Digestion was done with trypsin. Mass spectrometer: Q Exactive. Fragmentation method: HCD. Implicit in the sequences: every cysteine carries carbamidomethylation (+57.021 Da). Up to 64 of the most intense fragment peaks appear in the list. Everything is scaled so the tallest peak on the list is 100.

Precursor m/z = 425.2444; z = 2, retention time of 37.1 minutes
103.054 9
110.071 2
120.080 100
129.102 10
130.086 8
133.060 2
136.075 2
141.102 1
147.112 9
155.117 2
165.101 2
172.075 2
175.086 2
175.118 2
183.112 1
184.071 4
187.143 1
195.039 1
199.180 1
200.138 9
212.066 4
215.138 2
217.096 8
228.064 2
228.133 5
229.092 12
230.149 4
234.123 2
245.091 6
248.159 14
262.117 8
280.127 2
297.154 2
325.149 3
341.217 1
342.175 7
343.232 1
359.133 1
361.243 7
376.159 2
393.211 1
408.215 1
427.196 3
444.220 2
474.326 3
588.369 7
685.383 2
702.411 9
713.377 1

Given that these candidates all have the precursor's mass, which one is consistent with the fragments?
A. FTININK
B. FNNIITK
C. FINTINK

B, namely FNNIITK. b and y ions that find a matching peak: 2 for A, 8 for B and 2 for C.

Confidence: high, 99%
Fragment ions:
* 120.080 = F immonium
* 129.102 = y1-H2O
* 130.086 = y1-NH3
* 147.112 = y1
* 187.143 = int IT-CO
* 200.138 = int NI-CO
* 215.138 = int IT
* 228.133 = int NI
* 229.092 = int NN
* 230.149 = y2-H2O
* 234.123 = a2
* 245.091 = b2-NH3
* 248.159 = y2
* 262.117 = b2
* 341.217 = int NII
* 342.175 = int NNI
* 343.232 = y3-H2O
* 359.133 = b3-NH3
* 361.243 = y3
* 376.159 = b3
* 474.326 = y4
* 588.369 = y5
* 685.383 = y6-NH3
* 702.411 = y6